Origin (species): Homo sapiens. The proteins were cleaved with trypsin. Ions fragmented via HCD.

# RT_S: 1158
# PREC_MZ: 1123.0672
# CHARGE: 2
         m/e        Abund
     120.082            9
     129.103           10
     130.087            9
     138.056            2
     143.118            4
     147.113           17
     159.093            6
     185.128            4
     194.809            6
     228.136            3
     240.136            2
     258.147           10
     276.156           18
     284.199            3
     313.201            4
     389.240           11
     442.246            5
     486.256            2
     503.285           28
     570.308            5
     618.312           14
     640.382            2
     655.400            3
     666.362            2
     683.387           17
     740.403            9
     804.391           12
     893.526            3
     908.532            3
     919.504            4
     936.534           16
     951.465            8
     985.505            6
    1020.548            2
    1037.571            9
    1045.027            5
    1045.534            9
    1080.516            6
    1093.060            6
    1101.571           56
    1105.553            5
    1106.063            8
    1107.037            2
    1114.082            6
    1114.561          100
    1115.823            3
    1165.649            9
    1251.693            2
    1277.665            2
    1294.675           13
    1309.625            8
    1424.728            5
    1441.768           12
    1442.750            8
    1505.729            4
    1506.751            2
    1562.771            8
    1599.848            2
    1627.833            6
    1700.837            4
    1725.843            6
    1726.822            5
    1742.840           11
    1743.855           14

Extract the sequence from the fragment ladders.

With m/z 1123.0672 and charge 2+, the precursor has a neutral mass of 2244.120 Da.

From a start of water plus a proton (19.018), the y ions read from the C-terminal end:
y1 147.113: +128.095 = K
y2 276.156: +129.043 = E
y3 389.240: +113.084 = L/I
y4 503.285: +114.045 = N
y5 618.312: +115.027 = D
y6 804.391: +186.079 = W
y7 951.465: +147.074 = F
y8 1080.516: +129.051 = E
y10 1309.625: +229.109 = a gap that could be Q + T
y12 1505.729: +196.104 = a gap that could be P + V
From the final y ion to the whole peptide (MH+): 739.40 = an unread stretch

The b-ion series, read from the N-terminus, with a start of 1.007 (one proton):
b2 313.201: +312.194 = tentatively R + R
b3 442.246: +129.045 = E
b4 570.308: +128.062 = Q
b5 683.387: +113.079 = L/I
b6 740.403: +57.016 = G
b8 936.534: +196.131 = a gap that could be P + V
b9 1037.571: +101.037 = T
b10 1165.649: +128.078 = Q
b11 1294.675: +129.026 = E
b13 1627.833: +333.158 = a gap that could be F + W
b14 1742.840: +115.007 = D

Combined: (312.194 Da)EQLG(196.131 Da)TQEFWDNLEK. These steps give only the mass of each gap. L is written for L/I.

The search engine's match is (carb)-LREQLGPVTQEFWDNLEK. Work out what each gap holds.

The gap of 312.194 is (carb)-LR, calculated 312.191.
The gap of 196.131 is PV, calculated 196.121.
The whole peptide comes to 2244.117 Da, against 2244.120 measured.

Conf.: firm
Peaks accounted for: 120.082 (Imm-F), 129.103 (a1), 130.087 (y1-NH3), 147.113 (y1), 159.093 (Imm-W), 228.136 (int NL), 258.147 (y2-H2O), 276.156 (y2), 313.201 (b2), 389.240 (y3), 442.246 (b3), 486.256 (y4-NH3), 503.285 (y4), 570.308 (b4), 618.312 (y5), 666.362 (b5-NH3), 683.387 (b5), 740.403 (b6), 804.391 (y6), 908.532 (a8), 919.504 (b8-NH3), 936.534 (b8), 951.465 (y7), 985.505 (b16++), 1020.548 (b9-NH3), 1037.571 (b9), 1045.027 (y17++), 1045.534 (y17++ M+1), 1080.516 (y8), 1114.082 (prec-H2O++), 1114.561 (prec-NH3++), 1165.649 (b10), 1277.665 (b11-NH3), 1294.675 (b11), 1309.625 (y10), 1424.728 (b12-NH3), 1441.768 (b12), 1505.729 (y12), 1562.771 (y13), 1599.848 (a13), 1627.833 (b13), 1725.843 (b14-NH3), 1742.840 (b14), 1743.855 (b14 M+1)